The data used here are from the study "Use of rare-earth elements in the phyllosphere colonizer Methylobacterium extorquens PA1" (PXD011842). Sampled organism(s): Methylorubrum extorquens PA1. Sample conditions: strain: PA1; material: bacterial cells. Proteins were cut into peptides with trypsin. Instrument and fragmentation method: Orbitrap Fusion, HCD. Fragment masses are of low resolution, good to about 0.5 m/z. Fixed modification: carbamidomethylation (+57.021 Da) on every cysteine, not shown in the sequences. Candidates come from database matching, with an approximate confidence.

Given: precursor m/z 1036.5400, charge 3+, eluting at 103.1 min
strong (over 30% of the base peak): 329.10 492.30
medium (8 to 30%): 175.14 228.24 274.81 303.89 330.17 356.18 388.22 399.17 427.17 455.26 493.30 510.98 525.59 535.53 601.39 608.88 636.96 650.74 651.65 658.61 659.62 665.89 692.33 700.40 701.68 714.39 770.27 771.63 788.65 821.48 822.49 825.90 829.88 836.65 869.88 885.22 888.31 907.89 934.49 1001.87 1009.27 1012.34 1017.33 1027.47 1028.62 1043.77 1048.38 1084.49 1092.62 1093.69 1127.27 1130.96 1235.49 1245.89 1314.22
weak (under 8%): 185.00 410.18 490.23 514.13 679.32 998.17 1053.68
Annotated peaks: y1 175.14, b3 228.24, y3 329.10, b6 455.26, y4 492.30, y4+i 493.30, y6 692.33, b15^2 714.39, y7 821.48, y8 934.49, y10 1092.62
Call: VGAGGIMLPNHAPLVIAEQFGTLESLYPGR
Certainty: good
Alternative assignments: n/a
PTMs: none
Elemental formula: C141H223N37O40S
Calculated mass: 3106.6274 Da
Precursor mass error: -9.4 ppm
Stretches of unproven order: V1-A3, G4-I6, M7-V15, I16-F20, G21-T22, S25-L26, P28-G29